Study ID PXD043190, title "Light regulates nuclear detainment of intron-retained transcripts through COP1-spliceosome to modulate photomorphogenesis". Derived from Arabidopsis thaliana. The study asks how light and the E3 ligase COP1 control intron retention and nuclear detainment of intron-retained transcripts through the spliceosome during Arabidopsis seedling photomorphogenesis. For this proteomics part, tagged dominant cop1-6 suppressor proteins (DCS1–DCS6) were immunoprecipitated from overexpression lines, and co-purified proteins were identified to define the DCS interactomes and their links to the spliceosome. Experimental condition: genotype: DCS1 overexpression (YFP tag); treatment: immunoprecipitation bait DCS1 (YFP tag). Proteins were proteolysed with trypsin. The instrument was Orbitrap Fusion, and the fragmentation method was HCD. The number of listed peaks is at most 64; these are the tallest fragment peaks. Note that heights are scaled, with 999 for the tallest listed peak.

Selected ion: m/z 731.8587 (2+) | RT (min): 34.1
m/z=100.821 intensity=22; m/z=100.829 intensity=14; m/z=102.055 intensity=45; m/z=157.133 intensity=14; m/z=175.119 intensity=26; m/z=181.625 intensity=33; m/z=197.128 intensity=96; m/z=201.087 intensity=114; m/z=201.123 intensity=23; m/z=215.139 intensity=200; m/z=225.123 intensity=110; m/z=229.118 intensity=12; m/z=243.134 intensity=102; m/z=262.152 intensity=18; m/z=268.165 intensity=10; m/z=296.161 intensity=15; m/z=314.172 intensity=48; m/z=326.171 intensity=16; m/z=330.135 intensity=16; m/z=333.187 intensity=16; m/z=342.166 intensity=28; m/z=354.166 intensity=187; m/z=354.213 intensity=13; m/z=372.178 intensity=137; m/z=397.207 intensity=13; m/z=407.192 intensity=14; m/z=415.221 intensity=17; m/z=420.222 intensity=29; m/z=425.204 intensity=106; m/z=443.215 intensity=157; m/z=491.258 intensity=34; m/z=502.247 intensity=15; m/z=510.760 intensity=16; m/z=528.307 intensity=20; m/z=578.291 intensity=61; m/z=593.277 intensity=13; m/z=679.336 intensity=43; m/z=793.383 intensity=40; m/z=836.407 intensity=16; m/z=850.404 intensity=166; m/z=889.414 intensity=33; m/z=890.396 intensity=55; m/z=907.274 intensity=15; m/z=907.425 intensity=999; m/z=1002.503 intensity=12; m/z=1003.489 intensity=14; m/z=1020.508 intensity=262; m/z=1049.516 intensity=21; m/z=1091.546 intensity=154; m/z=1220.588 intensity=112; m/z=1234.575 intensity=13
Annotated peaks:
175.119,y1+
262.152,y2+
333.187,y3+
420.222,y4+
491.258,y5+
578.291,y6+
679.336,y7+
793.383,y8+
850.404,y9+
907.425,y10+
1020.508,y11+
510.760,y11++
1091.546,y12+
1220.588,y13+
243.134,b2+
372.178,b3+
443.215,b4+
889.414,y10-H2O+
890.396,y10-NH3+
1002.503,y11-H2O+
1003.489,y11-NH3+
502.247,y11-NH3++
225.123,b2-H2O+
354.166,b3-H2O+
425.204,b4-H2O+
102.055,a1+
215.139,a2+
415.221,a4+
201.087,internal-EA
296.161,internal-IEA-H2O
314.172,internal-IEA
First choice: EIEAIGGNTSASASR (confidence 0.99)
Modifications: none
Elemental formula: C58H99N19O25
Mass error: -2.1 ppm
Intensity explained: 89%
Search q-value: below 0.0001
Neutral mass: 1461.703 Da
Residues whose order the peaks leave open: E1-I2